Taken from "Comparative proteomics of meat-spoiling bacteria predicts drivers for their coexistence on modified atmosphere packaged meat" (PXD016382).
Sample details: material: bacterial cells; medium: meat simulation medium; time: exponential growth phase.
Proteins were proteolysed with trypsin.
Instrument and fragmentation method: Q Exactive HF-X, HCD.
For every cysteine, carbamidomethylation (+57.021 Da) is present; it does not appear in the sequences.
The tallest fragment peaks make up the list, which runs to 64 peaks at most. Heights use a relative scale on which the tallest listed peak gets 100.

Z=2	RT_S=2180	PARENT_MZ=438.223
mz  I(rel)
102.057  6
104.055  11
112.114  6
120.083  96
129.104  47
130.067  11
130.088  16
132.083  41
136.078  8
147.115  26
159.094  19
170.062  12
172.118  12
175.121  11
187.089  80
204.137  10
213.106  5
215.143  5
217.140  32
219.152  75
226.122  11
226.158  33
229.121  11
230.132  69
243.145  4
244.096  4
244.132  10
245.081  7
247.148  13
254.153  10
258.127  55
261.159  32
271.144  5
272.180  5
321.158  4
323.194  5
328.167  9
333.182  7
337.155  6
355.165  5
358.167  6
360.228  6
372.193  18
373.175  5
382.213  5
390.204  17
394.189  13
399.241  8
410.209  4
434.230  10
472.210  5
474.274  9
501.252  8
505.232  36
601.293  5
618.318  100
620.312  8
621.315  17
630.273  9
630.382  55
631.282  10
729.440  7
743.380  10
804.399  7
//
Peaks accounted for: 102.057 is imm E; 129.104 is y1-H2O; 130.088 is y1-NH3; 147.115 is y1; 159.094 is imm W; 230.132 is a2; 244.132 is y2-NH3; 258.127 is b2; 261.159 is y2; 358.167 is int(LDE); 372.193 is y3-H2O; 373.175 is y3-NH3; 390.204 is y3; 394.189 is y6-NH3^2+; 472.210 is int(LDEN); 505.232 is y4; 601.293 is y5-NH3; 618.318 is y5; 804.399 is y6
Suggested sequence: AWLDENK [99%]
Modified residues: none | Elemental formula: C39H58N10O13 | Calculated monoisotopic mass: 874.4185 Da | Protein match: Arsenate reductase family protein (RAK27_00465, A0AAW9JY41) | Location: 18-24 | Precursor neutral mass: 874.431 Da